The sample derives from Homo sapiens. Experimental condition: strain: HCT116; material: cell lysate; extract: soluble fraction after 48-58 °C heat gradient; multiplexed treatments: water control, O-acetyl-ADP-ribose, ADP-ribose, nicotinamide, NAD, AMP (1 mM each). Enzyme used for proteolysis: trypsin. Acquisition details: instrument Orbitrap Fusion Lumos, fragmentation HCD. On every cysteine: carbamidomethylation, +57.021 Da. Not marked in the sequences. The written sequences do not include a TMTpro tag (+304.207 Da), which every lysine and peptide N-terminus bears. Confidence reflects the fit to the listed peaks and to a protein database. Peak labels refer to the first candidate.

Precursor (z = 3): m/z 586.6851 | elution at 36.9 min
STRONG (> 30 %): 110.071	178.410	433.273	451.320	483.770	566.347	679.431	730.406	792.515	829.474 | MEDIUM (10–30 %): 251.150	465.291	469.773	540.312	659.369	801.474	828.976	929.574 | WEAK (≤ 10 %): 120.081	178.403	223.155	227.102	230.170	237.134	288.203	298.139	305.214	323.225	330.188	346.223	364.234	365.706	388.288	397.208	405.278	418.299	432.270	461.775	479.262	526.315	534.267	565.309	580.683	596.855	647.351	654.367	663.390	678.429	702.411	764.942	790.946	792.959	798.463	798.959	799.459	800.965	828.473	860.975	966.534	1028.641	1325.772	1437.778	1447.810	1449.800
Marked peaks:
b5+	829.474
y3+	679.431
H immonium	110.071
b6++	483.770
b4+	730.406
b1+	433.273
y4+	792.515
y2+	566.347
y1+	451.320
y5++	465.291
a5+	801.474
b7++	540.312
b3+	659.369
int HL	251.150
y5+	929.574
int HL-CO	223.155
y9++	663.390
tag ion	305.214
b9++	654.367
y9+	1325.772
a4+	702.411
int PEA	298.139
b6+	966.534
p-H2O+++	580.683
b8++	596.855
int PE	227.102
int PEAVHL	647.351
a1+	405.278
y6+	1028.641
int VH	237.134
int HLLD	479.262
int PEAV	397.208
int PEAVH	534.267
int HLL	364.234
Putative peptide: QPEAVHLLDK
Estimated probability: 99%
Mods: only the fixed ones | Elemental formula: C67[13C]14H134N16[15N]4O22 | Theoretical neutral mass: 1757.0333 Da | Cleavages seen: 8 of 9 | Species: Homo sapiens | Measured neutral mass: 1757.033 Da | Order taken from the database: P2-E3